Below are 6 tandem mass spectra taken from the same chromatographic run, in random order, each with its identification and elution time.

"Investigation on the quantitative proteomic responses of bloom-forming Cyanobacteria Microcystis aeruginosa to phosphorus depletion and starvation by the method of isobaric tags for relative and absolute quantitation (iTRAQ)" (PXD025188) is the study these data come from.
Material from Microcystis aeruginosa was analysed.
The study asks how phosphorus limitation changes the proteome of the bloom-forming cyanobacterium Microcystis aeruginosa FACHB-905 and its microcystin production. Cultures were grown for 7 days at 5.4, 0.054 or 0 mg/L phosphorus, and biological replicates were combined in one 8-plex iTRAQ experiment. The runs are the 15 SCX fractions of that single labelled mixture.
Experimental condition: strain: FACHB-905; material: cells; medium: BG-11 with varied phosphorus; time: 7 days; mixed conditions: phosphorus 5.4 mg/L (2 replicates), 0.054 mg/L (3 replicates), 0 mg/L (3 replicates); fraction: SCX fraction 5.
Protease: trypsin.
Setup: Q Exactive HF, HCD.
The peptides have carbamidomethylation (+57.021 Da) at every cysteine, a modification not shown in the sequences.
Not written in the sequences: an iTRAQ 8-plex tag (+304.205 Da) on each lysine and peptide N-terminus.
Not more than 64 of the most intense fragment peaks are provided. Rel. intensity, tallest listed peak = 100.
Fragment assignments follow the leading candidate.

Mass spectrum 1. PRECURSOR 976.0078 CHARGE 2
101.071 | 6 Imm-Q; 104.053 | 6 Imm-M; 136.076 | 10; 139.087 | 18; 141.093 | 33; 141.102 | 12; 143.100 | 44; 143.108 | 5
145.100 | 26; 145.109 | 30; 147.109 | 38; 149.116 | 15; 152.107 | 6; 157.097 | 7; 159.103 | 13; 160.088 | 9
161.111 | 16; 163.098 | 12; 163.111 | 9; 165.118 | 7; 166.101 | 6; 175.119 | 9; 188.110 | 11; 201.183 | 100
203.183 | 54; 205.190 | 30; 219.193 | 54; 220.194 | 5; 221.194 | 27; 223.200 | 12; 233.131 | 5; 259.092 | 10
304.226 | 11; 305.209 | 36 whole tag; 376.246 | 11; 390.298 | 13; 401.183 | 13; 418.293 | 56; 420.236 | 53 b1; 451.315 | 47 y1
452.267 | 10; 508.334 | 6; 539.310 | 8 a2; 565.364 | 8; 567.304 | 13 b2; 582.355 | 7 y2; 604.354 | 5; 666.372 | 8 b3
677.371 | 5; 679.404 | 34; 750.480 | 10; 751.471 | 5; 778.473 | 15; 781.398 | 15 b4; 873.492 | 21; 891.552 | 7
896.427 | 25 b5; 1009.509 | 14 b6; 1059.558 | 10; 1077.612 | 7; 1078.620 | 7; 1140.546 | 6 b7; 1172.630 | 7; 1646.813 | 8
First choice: N(deam)FVDDLMTQMK
Estimated confidence: 0.99
RT: 40.6 min

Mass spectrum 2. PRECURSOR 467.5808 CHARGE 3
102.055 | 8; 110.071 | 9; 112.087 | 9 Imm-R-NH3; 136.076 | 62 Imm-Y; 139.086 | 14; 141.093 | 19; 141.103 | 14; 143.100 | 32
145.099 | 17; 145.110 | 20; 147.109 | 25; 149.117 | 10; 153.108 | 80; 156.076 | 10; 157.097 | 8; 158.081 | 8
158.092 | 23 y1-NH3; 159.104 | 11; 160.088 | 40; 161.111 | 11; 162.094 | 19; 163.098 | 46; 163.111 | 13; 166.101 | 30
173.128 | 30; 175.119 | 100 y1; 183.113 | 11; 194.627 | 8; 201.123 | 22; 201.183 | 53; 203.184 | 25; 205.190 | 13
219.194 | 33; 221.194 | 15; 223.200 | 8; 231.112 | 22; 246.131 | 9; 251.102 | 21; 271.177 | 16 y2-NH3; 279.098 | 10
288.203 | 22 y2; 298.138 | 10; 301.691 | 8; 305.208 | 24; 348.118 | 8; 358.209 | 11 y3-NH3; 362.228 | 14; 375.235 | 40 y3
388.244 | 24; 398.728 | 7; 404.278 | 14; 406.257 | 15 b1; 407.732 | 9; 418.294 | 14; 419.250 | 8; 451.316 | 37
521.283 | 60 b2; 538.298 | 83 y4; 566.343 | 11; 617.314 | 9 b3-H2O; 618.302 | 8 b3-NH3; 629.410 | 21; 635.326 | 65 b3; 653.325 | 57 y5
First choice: TDNLDYSIR
Estimated confidence: 0.99
RT: 22.1 min

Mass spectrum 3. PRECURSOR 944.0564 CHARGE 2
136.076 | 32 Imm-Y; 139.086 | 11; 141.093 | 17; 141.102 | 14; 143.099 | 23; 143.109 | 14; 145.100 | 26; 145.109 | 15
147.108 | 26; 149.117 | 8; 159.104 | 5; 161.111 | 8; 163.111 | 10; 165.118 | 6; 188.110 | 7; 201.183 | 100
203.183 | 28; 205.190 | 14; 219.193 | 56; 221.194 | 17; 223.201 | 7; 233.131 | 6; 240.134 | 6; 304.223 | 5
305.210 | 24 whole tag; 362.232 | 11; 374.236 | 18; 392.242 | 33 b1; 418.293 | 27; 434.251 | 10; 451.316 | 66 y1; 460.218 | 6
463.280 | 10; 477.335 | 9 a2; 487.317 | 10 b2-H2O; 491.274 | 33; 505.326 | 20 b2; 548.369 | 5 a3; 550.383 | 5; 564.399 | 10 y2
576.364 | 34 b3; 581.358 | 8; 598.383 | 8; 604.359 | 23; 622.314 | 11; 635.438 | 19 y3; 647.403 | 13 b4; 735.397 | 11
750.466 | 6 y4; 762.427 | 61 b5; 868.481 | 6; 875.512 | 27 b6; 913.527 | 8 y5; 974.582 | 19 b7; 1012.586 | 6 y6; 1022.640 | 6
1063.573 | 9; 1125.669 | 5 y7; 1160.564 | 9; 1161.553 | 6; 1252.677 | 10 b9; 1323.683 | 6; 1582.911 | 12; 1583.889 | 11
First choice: SLAAN(deam)IVYDALK
Estimated confidence: 0.99
RT: 43.5 min

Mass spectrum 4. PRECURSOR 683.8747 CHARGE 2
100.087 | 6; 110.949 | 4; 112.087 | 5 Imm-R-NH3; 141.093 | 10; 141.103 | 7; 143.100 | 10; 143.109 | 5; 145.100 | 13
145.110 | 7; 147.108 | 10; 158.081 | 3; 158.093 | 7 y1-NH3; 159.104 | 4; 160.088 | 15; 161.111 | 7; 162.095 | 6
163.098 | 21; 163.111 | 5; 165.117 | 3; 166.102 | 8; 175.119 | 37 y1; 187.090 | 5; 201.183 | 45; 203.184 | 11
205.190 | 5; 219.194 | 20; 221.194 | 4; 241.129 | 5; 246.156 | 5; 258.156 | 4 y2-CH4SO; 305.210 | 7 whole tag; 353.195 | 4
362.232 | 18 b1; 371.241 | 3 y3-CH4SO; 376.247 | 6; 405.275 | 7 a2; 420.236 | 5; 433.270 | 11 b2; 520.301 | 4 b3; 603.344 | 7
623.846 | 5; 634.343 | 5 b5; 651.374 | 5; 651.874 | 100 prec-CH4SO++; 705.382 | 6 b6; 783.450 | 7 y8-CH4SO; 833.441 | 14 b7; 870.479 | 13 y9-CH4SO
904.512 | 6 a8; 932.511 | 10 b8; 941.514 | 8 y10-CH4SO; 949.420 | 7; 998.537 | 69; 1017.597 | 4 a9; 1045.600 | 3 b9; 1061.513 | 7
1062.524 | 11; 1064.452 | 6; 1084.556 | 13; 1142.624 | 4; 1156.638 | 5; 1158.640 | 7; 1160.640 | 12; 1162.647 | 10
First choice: GASGGAQVIM(ox)R
Estimated confidence: 0.99
RT: 15.2 min

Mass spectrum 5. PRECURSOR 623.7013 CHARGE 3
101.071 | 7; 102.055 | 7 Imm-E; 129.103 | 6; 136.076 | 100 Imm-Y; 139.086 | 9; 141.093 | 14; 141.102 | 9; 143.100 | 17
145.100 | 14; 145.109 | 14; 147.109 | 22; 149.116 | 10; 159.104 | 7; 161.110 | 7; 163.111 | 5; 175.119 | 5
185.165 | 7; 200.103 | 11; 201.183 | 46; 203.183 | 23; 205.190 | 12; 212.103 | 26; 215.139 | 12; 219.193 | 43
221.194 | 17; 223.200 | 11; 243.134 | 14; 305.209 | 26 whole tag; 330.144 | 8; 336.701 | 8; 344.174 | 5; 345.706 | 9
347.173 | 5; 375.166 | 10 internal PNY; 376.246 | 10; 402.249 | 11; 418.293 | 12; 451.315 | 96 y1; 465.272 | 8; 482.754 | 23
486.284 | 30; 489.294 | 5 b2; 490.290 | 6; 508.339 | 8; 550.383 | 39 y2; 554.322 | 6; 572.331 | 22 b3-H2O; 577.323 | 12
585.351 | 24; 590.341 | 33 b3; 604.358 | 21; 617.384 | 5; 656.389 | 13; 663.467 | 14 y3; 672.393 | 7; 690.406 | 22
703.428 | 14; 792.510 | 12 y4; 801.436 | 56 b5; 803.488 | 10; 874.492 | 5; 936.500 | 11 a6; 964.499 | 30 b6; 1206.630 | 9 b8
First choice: PSTPNYLELVK
Estimated confidence: 0.99
RT: 31.5 min

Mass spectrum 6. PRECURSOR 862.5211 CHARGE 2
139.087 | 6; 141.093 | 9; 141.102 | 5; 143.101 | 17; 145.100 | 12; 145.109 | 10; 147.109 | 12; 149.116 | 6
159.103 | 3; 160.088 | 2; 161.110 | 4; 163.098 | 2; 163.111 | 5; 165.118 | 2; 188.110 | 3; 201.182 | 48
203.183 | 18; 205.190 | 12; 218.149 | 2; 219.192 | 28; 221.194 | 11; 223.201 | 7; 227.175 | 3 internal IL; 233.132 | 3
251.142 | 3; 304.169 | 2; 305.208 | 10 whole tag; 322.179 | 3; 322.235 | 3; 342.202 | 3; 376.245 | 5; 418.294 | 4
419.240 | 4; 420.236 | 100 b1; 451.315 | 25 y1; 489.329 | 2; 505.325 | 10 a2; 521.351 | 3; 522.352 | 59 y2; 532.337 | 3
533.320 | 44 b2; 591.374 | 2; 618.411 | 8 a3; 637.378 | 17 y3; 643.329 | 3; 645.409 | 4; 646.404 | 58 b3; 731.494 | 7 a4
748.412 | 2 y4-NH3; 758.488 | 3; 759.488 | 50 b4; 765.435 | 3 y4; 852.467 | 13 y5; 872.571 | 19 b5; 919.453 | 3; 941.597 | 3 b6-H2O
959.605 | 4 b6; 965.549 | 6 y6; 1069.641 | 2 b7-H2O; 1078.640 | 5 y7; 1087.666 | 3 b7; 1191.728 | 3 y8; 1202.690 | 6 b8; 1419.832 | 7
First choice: DILLISQN(deam)AK
Estimated confidence: 0.99
RT: 29.1 min